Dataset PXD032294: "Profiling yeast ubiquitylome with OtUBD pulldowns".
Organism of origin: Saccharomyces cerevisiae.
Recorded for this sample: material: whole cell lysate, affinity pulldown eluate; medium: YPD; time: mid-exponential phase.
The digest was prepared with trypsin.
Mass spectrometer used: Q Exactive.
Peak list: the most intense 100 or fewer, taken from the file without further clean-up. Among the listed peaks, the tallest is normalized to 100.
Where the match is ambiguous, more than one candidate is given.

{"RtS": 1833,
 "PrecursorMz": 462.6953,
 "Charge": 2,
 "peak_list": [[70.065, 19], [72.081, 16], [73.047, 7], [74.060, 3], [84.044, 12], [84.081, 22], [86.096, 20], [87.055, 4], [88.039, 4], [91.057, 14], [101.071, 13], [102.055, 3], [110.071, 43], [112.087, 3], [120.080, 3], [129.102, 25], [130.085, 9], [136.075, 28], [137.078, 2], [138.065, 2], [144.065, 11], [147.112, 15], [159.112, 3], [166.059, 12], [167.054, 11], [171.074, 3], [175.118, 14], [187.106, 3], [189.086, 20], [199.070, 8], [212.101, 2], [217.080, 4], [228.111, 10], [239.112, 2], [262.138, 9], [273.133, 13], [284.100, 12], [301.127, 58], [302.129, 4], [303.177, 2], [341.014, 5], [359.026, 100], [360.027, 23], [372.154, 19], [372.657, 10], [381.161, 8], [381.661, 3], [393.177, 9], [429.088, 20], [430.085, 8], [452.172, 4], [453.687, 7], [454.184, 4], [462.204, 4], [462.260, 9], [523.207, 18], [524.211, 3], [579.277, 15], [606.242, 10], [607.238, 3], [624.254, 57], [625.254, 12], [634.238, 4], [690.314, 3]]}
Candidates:
  YHTAC(mmts)QR - very strong, 99%
PTMs: methylthio (MMTS) blocking on C5
Calculated mass: 923.3742 Da
Precursor mass error: +2.0 ppm
Matched intensity: 42%
Backbone bonds with an ion: 6 of 6
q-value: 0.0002
Protein: Palmitoyltransferase AKR1 (AKR1, P39010)
Neutral mass: 923.376 Da
Residues the ladder does not order: none
Fragment annotation: 74.060: immonium T | 84.044: immonium Q-NH3 | 101.071: immonium Q | 110.071: immonium H | 112.087: immonium R-NH3 | 136.075: immonium Y | 137.078: immonium Y iso1 | 175.118: y1 | 273.133: a2 | 301.127: b2 | 302.129: b2 iso1 | 303.177: y2 | 372.154: y6-H2O(2+) | 372.657: y6-H2O(2+) iso1 | 381.161: y6(2+) | 381.661: y6(2+) iso1 | 452.172: y3 | 453.687: prec-H2O(2+) | 523.207: y4 | 524.211: y4 iso1 | 606.242: y5-H2O | 607.238: y5-NH3 | 624.254: y5 | 625.254: y5 iso1